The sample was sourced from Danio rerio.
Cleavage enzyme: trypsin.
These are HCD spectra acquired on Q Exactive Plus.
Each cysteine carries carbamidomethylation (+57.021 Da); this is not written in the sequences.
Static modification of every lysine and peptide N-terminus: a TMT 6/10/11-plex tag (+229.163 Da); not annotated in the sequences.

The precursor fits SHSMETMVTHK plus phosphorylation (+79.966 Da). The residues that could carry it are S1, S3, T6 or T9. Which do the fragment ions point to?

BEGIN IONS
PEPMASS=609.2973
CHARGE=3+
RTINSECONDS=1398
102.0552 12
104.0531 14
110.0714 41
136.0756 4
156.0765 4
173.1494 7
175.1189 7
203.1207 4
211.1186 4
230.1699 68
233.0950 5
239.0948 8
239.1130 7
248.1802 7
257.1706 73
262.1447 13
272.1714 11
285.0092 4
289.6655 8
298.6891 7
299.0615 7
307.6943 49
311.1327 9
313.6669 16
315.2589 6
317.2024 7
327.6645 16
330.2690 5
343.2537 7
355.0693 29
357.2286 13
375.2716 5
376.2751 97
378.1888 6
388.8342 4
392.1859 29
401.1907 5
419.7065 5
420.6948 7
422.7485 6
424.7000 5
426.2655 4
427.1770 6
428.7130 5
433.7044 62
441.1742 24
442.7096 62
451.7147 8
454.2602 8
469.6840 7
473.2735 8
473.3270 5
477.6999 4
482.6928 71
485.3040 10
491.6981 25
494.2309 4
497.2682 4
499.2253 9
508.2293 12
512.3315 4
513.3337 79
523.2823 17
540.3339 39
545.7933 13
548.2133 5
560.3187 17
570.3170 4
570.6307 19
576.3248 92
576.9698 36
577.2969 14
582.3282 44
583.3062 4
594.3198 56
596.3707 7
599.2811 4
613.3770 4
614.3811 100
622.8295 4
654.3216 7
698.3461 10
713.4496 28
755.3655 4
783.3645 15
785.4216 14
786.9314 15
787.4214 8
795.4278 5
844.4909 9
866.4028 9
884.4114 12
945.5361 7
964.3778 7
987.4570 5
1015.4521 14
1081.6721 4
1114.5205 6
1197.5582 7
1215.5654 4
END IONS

The fragment evidence, b1 at 317.2024 and b2 at 454.2602, agrees with S3 but not with S1. The assignment to S3 agrees with b3 2+ at 311.1327, b5 2+ at 441.1742 and y6 2+ at 473.2735, while the assignment to T6 does not. The fragment evidence, y3 2+ at 307.6943, y3 at 614.3811 and y4 at 713.4496, agrees with S3 but not with T9. SHS[Phospho]METMVTHK, with S3 as the site.

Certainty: 98%
Identified fragments: 614.3811 = y3, 376.2751 = y1, 513.3337 = y2, 257.1706 = y2 2+, 482.6928 = b6-H2O 2+, 230.1699 = whole tag, 442.7096 = b6-H3PO4 2+, 307.6943 = y3 2+, 110.0714 = immonium H, 392.1859 = b5-H3PO4 2+, 713.4496 = y4, 491.6981 = b6 2+, 441.1742 = b5 2+, 523.2823 = b3-H3PO4, 327.6645 = b4-H3PO4 2+, 783.3645 = b5-H3PO4, 1015.4521 = b7-H3PO4, 104.0531 = immonium M, 357.2286 = y4 2+, 262.1447 = b3-H3PO4 2+, 508.2293 = b7-H3PO4 2+, 102.0552 = immonium E, 884.4114 = b6-H3PO4, 844.4909 = y5, 311.1327 = b3 2+, 454.2602 = b2, 473.2735 = y6 2+, 945.5361 = y6, 654.3216 = b4-H3PO4, 239.1130 = int. TH, 298.6891 = y3-H2O 2+, 964.3778 = b6-H2O, 596.3707 = y3-H2O, 317.2024 = b1, 1114.5205 = b8-H3PO4, 422.7485 = y5 2+, 233.0950 = int. TM, 548.2133 = b7-H2O 2+, 1215.5654 = b9-H3PO4, 211.1186 = int. TH-CO, 426.2655 = a2